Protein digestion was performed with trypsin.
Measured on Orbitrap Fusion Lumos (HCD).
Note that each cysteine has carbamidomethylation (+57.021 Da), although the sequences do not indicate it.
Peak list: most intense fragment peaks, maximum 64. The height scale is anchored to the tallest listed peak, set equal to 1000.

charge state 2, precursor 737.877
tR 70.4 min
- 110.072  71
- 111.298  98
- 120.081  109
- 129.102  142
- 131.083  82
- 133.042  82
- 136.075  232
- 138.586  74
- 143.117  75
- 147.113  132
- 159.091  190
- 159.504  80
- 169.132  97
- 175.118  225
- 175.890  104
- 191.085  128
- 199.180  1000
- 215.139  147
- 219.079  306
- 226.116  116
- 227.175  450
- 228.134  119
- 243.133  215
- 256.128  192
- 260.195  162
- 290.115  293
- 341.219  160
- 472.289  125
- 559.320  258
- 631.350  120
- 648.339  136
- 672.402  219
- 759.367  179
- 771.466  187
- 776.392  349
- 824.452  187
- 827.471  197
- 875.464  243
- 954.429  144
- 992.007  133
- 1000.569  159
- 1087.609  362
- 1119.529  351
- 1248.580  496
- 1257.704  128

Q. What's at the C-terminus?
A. Lysine, K.

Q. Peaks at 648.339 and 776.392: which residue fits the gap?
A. Observed 128.053, residue mass 128.059, matched to glutamine (Q).

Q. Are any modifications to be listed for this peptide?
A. No reportable modification.

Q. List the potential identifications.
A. ILEDEVQCDIIK (99%)

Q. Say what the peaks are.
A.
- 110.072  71 none
- 111.298  98 none
- 120.081  109 none
- 129.102  142 y1-H2O
- 131.083  82 none
- 133.042  82 imm. C(cam)
- 136.075  232 none
- 138.586  74 none
- 143.117  75 none
- 147.113  132 y1
- 159.091  190 none
- 159.504  80 none
- 169.132  97 none
- 175.118  225 none
- 175.890  104 none
- 191.085  128 none
- 199.180  1000 a2
- 215.139  147 none
- 219.079  306 none
- 226.116  116 none
- 227.175  450 b2
- 228.134  119 none
- 243.133  215 none
- 256.128  192 none
- 260.195  162 y2
- 290.115  293 none
- 341.219  160 none
- 472.289  125 none
- 559.320  258 none
- 631.350  120 none
- 648.339  136 y5
- 672.402  219 none
- 759.367  179 y6-NH3
- 771.466  187 none
- 776.392  349 y6
- 824.452  187 none
- 827.471  197 none
- 875.464  243 y7
- 954.429  144 none
- 992.007  133 none
- 1000.569  159 none
- 1087.609  362 none
- 1119.529  351 y9
- 1248.580  496 y10
- 1257.704  128 none

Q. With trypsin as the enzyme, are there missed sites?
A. None present.

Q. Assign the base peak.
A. m/z 199.180 is identified as a2, representing the first 2 residues (IL), charge 1+, minus CO.

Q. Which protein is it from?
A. KRR-R motif-containing protein 1 (AT9943_LOCUS18663, A0A7G2F802), residues 134 to 145 (shared; other genes: 2).